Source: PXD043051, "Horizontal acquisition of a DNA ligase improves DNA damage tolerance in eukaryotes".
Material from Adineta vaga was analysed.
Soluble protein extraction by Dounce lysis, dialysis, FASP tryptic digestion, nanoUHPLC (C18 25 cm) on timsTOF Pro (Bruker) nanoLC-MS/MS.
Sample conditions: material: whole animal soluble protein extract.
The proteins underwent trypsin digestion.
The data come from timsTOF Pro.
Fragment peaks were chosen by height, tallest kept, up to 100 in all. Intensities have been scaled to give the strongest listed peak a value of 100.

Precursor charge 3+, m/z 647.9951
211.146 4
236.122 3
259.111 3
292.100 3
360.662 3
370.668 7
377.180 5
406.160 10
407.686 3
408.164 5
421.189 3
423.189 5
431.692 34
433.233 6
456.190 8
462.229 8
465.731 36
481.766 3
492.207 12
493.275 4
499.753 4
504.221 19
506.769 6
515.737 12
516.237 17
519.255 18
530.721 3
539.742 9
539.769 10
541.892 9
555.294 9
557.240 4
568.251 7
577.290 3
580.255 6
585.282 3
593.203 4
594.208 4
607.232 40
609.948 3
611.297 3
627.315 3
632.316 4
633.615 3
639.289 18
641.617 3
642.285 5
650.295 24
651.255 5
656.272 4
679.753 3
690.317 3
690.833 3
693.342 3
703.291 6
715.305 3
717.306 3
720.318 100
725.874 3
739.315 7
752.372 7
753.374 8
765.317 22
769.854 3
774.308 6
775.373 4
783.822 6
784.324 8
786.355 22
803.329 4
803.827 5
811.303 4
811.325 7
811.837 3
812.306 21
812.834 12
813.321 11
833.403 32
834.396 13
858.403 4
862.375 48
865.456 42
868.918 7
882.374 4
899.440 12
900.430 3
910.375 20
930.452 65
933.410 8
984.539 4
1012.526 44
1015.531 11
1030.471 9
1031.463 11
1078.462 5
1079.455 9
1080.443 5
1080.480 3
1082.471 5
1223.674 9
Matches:
  IIPHGEFAFPIIDDSDR, probability 99%
Theoretical neutral mass: 1940.9632 Da; Matched intensity: 41%; Backbone bonds with an ion: 8 of 16; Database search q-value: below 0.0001; Stretches of unproven order: P3-A8, S15-R17
Assigned peaks: 720.318 = y6, 930.452 = y8, 1012.526 = b9, 865.456 = b8, 607.232 = y5, 465.731 = y8++, 833.403 = y7, 639.289 = PHGEFA internal, 492.207 = y4, 555.294 = b10++, 568.251 = PHGEF internal, 703.291 = y6-NH3, 506.769 = b9++, 433.233 = b8++, 377.180 = y3, 858.403 = y15++, 984.539 = a9, 360.662 = y6++